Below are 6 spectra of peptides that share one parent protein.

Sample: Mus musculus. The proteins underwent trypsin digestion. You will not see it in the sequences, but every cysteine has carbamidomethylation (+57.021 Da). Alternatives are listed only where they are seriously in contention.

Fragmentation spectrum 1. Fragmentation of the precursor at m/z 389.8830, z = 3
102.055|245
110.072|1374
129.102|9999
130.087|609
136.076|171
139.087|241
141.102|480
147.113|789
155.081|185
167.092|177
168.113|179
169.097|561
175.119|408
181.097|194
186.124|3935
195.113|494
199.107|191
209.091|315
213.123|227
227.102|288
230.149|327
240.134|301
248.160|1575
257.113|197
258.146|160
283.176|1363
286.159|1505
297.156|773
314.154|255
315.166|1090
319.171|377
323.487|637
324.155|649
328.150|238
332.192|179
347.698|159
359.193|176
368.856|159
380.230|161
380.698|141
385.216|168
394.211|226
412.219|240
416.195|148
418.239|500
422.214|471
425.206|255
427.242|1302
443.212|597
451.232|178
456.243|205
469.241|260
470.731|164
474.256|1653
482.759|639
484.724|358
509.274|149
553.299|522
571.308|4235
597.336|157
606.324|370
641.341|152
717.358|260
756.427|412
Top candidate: GKEPGKPPETK
How sure: 99%
Peak assignments: 102.055: immonium E | 129.102: y1-H2O | 130.087: y1-NH3 | 147.113: y1 | 155.081: internal PG | 168.113: b2-H2O | 169.097: b2-NH3 | 186.124: b2 | 195.113: internal PP | 199.107: internal EP-CO | 209.091: internal EP-H2O | 227.102: internal EP | 230.149: y2-H2O | 240.134: internal KE-H2O | 248.160: y2 | 258.146: internal KE | 283.176: internal PGK | 286.159: y5 2+ | 297.156: b3-H2O | 315.166: b3 | 324.155: internal PPE | 328.150: internal PET | 347.698: b7 2+ | 359.193: y3-H2O | 380.230: internal PGKP | 394.211: b4-H2O | 412.219: b4 | 418.239: y8-H2O 2+ | 425.206: internal PPET | 427.242: y8 2+ | 451.232: b5-H2O | 456.243: y4-H2O | 469.241: b5 | 474.256: y4 | 482.759: y9-H2O 2+ | 553.299: y5-H2O | 571.308: y5 | 597.336: b6 | 606.324: internal PGKPPE | 756.427: y7

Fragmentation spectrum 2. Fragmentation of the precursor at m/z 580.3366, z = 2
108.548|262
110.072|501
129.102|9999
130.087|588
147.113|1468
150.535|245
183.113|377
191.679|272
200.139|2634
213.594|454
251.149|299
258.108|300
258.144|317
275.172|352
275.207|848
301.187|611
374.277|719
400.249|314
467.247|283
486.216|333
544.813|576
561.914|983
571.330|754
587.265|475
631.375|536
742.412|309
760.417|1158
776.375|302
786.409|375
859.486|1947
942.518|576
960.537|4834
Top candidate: AKTVEQEVKK
How sure: 99%
Peak assignments: 129.102: y1-H2O | 130.087: y1-NH3 | 147.113: y1 | 183.113: b2-NH3 | 200.139: b2 | 258.108: internal EQ | 275.207: y2 | 301.187: b3 | 374.277: y3 | 400.249: b4 | 486.216: internal VEQE | 544.813: y9 2+ | 571.330: p-H2O 2+ | 631.375: y5 | 742.412: y6-H2O | 760.417: y6 | 786.409: b7 | 859.486: y7 | 942.518: y8-H2O | 960.537: y8

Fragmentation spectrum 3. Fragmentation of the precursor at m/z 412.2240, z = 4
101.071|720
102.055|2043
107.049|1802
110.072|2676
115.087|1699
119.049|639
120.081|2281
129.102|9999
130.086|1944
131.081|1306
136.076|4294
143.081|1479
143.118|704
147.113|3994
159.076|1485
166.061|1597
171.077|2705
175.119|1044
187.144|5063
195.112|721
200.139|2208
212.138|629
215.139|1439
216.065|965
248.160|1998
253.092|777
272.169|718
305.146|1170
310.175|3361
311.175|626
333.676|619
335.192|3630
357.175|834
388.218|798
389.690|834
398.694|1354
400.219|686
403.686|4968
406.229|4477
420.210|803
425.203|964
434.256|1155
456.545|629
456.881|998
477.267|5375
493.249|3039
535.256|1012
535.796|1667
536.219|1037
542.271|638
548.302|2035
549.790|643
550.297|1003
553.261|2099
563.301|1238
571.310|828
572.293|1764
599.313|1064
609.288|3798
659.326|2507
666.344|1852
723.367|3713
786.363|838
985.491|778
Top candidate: AKAEQAKEEIAAASTK
How sure: 99%
Peak assignments: 101.071: immonium Q | 102.055: immonium E | 129.102: y1-H2O | 130.086: y1-NH3 | 147.113: y1 | 200.139: b2 | 248.160: y2 | 335.192: y3 | 388.218: y4-H2O | 400.219: b4 | 406.229: y4 | 477.267: y5 | 493.249: b9 2+ | 548.302: y6 | 549.790: b10 2+ | 599.313: b6 | 985.491: b9

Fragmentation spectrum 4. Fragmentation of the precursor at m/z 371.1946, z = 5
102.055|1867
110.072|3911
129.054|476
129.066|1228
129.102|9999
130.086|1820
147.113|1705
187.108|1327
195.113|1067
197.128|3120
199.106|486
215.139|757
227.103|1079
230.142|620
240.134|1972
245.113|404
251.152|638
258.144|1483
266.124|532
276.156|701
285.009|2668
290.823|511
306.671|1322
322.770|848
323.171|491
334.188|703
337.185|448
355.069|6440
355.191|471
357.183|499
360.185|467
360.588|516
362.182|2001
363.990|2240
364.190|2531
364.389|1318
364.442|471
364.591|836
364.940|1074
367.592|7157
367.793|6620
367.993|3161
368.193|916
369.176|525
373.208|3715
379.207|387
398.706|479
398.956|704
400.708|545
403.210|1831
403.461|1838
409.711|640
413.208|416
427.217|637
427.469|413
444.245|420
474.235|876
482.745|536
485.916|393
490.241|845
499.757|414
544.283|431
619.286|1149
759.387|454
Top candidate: EIHQEKAEKEEKPEK
How sure: 99%
Peak assignments: 102.055: a1 | 110.072: immonium H | 129.102: y1-H2O | 130.086: y1-NH3 | 147.113: y1 | 187.108: y3 2+ | 199.106: internal PE-CO | 215.139: a2 | 227.103: internal PE | 251.152: y4 2+ | 258.144: y2-H2O | 266.124: internal HQ | 276.156: y2 | 306.671: y5-H2O 2+ | 322.770: y13 5+ | 362.182: b3-H2O | 367.592: p-H2O 5+ | 367.793: p-NH3 5+ | 367.993: p-NH3 5+ isotope | 368.193: p-NH3 5+ 2nd isotope | 373.208: y3 | 379.207: internal IHQ | 409.711: b7-H2O 2+ | 444.245: y7 2+ | 474.235: b8-H2O 2+ | 490.241: b4-H2O | 499.757: y8-H2O 2+ | 544.283: y9 2+ | 619.286: b5-H2O | 759.387: y6

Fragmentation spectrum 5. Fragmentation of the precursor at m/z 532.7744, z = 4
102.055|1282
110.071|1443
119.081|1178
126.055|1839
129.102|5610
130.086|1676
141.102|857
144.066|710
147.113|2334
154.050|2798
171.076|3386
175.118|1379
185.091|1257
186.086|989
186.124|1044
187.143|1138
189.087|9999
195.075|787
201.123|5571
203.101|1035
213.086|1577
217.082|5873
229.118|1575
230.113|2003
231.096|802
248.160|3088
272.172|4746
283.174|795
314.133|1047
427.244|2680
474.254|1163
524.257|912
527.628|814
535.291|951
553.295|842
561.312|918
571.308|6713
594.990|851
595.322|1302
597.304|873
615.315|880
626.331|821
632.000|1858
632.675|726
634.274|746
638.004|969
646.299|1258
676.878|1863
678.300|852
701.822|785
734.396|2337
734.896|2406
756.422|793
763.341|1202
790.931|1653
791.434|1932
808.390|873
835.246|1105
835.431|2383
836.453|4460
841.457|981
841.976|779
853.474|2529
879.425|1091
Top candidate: SEETTIDGKGKEPGKPPETK
How sure: 99%
Peak assignments: 102.055: immonium E | 129.102: y1-H2O | 130.086: y1-NH3 | 147.113: y1 | 185.091: internal TT-H2O | 186.124: internal GK | 189.087: a2 | 203.101: internal TT | 213.086: internal ET-H2O | 217.082: b2 | 229.118: y4-NH3 2+ | 231.096: internal ET | 248.160: y2 | 283.174: internal PGK | 427.244: y8 2+ | 474.254: y4 | 527.628: y15 3+ | 553.295: y5-H2O | 561.312: y16 3+ | 571.308: y5 | 594.990: y17 3+ | 595.322: y17 3+ isotope | 638.004: y18 3+ | 676.878: y13 2+ | 734.396: y14 2+ | 734.896: y14 2+ isotope | 756.422: y7 | 790.931: y15 2+ | 791.434: y15 2+ isotope | 836.453: y8-NH3 | 841.457: y16 2+ | 853.474: y8

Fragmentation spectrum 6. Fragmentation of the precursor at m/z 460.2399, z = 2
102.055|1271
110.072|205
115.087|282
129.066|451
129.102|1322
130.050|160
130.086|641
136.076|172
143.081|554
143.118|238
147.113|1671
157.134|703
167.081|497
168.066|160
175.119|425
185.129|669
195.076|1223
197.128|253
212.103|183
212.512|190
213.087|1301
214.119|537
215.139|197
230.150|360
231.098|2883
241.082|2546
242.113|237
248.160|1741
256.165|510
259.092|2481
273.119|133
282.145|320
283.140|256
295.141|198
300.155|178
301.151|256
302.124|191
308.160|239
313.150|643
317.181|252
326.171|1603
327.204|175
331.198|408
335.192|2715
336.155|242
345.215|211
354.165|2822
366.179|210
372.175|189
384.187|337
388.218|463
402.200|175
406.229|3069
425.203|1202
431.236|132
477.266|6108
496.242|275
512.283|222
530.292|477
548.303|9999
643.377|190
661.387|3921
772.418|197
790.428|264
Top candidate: EEIAAASTK
How sure: 99%
Peak assignments: 102.055: a1 | 115.087: internal AA-CO | 129.102: y1-H2O | 130.086: y1-NH3 | 143.081: internal AA | 147.113: y1 | 157.134: internal IA-CO | 185.129: internal IA | 214.119: internal AAA | 230.150: y2-H2O | 231.098: a2 | 241.082: b2-H2O | 248.160: y2 | 256.165: internal IAA | 259.092: b2 | 301.151: internal AAAS | 317.181: y3-H2O | 327.204: internal IAAA | 331.198: y7 2+ | 335.192: y3 | 354.165: b3-H2O | 372.175: b3 | 388.218: y4-H2O | 406.229: y4 | 425.203: b4-H2O | 477.266: y5 | 496.242: b5-H2O | 530.292: y6-H2O | 548.303: y6 | 643.377: y7-H2O | 661.387: y7 | 772.418: y8-H2O | 790.428: y8

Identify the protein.
Triadin (Trdn, E9Q9K5).

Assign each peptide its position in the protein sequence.
EIHQEKAEKEEKPEK (143-157), SEETTIDGKGKEPGKPPETK (335-354), GKEPGKPPETK (344-354), AKAEQAKEEIAAASTK (418-433), EEIAAASTK (425-433), AKTVEQEVKK (444-453).

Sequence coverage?
61 out of 693 residues (9%).